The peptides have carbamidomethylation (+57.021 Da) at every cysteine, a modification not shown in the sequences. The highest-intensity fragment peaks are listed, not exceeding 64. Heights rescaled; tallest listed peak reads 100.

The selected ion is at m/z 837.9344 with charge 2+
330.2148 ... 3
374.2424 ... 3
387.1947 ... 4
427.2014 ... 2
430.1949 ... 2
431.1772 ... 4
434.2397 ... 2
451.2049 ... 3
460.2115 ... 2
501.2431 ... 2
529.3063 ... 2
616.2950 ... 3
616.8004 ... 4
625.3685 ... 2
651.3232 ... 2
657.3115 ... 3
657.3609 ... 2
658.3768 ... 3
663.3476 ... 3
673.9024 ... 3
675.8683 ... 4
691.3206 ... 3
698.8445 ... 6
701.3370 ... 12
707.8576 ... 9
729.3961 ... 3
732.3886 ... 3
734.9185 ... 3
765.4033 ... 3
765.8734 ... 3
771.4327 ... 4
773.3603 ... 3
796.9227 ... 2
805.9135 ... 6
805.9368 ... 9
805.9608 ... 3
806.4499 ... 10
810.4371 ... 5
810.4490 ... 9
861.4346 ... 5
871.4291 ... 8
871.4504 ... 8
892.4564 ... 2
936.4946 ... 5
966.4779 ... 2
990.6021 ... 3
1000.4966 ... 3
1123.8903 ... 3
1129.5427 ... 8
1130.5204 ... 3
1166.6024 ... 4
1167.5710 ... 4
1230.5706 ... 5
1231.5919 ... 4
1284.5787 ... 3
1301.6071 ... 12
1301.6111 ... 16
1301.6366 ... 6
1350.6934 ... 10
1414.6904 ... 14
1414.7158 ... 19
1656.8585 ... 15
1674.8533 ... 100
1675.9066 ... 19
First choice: FIIATEEGILHEM(+15.99)R
Probability correct: 0.99
Also possible: nothing close
Formula: C74H119N19O23S
Precursor error: +5.7 ppm
Taxon: Chryseobacterium nematophagum
Neutral mass: 1673.854 Da
Peaks accounted for:
1674.8533	p
1301.6111	y11
1414.6904	y12
701.3370	y5
805.9368	p-CH4SO²⁺
707.8576	y12²⁺
1129.5427	y9
871.4504	y7
698.8445	y12-H2O²⁺
861.4346	b8
1230.5706	y10
936.4946	y8-CH4SO
431.1772	int(ATEE)
374.2424	b3
1000.4966	y8
451.2049	y3
1284.5787	y11-NH3
651.3232	y11²⁺
657.3609	b6-H2O

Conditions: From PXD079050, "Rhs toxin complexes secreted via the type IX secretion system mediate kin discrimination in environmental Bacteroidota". The sample was prepared from Chryseobacterium nematophagum. Sample details: material: culture supernatant (secreted proteins); time: overnight culture; extract: TCA precipitation. Protease: trypsin. MS used: timsTOF HT.